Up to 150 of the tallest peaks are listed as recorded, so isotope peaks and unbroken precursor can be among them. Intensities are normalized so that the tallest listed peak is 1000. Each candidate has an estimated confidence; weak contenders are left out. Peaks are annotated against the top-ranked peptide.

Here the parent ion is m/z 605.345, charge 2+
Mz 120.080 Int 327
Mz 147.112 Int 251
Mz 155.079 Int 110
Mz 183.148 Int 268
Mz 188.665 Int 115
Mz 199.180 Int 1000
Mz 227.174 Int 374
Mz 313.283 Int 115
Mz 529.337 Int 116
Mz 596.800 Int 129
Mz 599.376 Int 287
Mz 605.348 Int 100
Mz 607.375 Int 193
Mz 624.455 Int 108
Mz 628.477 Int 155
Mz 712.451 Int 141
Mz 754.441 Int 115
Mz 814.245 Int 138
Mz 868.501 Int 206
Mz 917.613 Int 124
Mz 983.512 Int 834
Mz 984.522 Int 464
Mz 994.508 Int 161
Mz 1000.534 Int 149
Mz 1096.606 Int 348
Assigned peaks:
120.080,immonium F
147.112,y1+
199.180,a2+
227.174,b2+
605.348,parent++
607.375,y5+
754.441,y6+
868.501,y7+
983.512,y8+
984.522,y8+ isotope
1096.606,y9+
Candidate sequences: {"LLDNFFTVIK": "almost certain"}
Elemental formula: C59H92N12O15
Intensity explained: 67%
Bond coverage: 6 of 9
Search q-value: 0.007
Protein match: RNA interference defective protein 10 (rde-10, Q9N3S2)
Neutral mass: 1208.675 Da
Order taken from the database: F6-I9

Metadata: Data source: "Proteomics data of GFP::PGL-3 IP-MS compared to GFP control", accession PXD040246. Sample source (organism): Caenorhabditis elegans. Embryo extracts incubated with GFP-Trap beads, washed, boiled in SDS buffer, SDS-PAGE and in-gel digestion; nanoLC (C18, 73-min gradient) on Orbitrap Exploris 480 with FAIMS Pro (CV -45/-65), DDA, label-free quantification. The sample: material: embryos; treatment: heat stress (26 °C); extract: GFP-Trap immunoprecipitation. Enzyme: trypsin. Fragmentation: HCD; instrument: Orbitrap Exploris 480.